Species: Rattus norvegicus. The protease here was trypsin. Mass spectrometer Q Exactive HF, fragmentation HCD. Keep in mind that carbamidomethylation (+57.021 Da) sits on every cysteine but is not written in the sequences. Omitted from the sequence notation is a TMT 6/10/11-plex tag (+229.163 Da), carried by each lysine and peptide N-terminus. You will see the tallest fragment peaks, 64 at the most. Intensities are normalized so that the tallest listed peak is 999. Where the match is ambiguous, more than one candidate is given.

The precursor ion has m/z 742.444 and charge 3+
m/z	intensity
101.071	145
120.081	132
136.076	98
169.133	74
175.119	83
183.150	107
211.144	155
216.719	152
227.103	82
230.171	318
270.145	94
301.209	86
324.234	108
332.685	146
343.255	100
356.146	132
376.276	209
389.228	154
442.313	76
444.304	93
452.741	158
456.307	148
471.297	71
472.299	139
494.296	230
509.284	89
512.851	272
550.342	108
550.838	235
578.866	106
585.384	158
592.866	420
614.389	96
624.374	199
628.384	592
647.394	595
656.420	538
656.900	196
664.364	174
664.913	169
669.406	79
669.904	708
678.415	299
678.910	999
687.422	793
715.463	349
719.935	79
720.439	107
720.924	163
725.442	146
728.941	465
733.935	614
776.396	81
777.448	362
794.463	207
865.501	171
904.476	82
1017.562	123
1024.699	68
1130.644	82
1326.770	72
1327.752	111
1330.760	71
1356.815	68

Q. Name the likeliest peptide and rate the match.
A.
- APEHIPLLFIAFPSSK	0.99

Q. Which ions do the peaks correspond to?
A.
Imm-F	120.081
whole tag	230.171
b1	301.209
b4²⁺	332.685
y1	376.276
b5²⁺	389.228
int PLLF	471.297
b7²⁺	494.296
y3	550.342
b8²⁺	550.838
b9²⁺	624.374
y4	647.394
b4	664.364
b5	777.448
y5	794.463
y6	865.501

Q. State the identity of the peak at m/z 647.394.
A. The peak at m/z 647.394 is y4: the last 4 residues (PSSK), charge 1+.

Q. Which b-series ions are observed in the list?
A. b1, b4, b5, b7, b8 and b9.

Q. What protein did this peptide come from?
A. All-trans-retinol 13,14-reductase (Retsat, A0ABK0LTG2), residues 430 to 445.